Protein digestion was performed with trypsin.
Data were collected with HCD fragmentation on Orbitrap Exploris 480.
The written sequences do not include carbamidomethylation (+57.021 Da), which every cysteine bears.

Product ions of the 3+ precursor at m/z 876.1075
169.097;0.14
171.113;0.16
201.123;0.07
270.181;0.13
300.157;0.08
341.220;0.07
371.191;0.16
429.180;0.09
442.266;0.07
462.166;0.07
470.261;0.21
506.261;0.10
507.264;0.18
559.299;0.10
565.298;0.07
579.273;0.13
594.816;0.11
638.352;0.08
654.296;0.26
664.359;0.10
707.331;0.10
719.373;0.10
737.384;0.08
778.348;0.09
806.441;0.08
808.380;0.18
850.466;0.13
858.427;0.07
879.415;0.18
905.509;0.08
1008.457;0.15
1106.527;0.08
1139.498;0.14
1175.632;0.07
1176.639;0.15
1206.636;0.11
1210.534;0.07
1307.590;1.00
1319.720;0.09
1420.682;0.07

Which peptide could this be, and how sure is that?
VAVAEPAPAVETALPAMEATQSSTER
Certainty: very strong, 99%

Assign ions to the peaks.
169.10	int(PA)
171.11	b2
270.18	b3
300.16	int(VAE)
341.22	b4
371.19	int(AVAE)
429.18	int(PAME)
442.27	a5
470.26	b5
565.30	int(PAPAVE)
579.27	y5
638.35	b7
654.30	y12++
707.33	y6
806.44	b9
808.38	y7
879.42	y8
905.51	b10
1008.46	y9
1139.50	y10
1206.64	b13
1210.53	y11
1307.59	y12
1319.72	b14
1420.68	y13